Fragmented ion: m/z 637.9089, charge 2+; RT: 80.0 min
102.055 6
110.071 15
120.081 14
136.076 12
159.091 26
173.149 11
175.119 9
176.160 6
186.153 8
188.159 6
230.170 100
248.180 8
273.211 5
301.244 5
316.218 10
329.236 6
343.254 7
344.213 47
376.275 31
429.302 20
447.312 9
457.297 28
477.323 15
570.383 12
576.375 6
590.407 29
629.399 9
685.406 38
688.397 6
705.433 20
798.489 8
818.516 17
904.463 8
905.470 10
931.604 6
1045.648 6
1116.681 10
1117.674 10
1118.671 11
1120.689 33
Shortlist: {"(tmt)-NIIDLTK(tmt)": "99%"}
Mods: a TMT 6/10/11-plex tag on the N-terminus and a TMT 6/10/11-plex tag on K7
Formula: C52[13C]8H105N11[15N]2O16
Error: +1.7 ppm
Intensity explained: 61%
Residues whose order the peaks leave open: none
Assignments: 230.170 cleaved tag; 316.218 a_1; 344.213 b_1; 376.275 y_1; 429.302 a_2; 457.297 b_2; 477.323 y_2; 570.383 b_3; 590.407 y_3; 629.399 parent-NH3 2+; 685.406 b_4; 705.433 y_4; 798.489 b_5; 818.516 y_5; 931.604 y_6

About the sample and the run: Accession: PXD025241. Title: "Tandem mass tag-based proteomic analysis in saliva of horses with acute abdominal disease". The specimen is from Equus caballus. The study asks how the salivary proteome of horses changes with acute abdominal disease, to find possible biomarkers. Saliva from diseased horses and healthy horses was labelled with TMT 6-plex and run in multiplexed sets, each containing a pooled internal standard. Sample conditions: material: saliva; mixed conditions: acute abdominal disease and healthy horses with pooled internal standard. Protein cleavage by trypsin. MS instrument: Q Exactive Plus.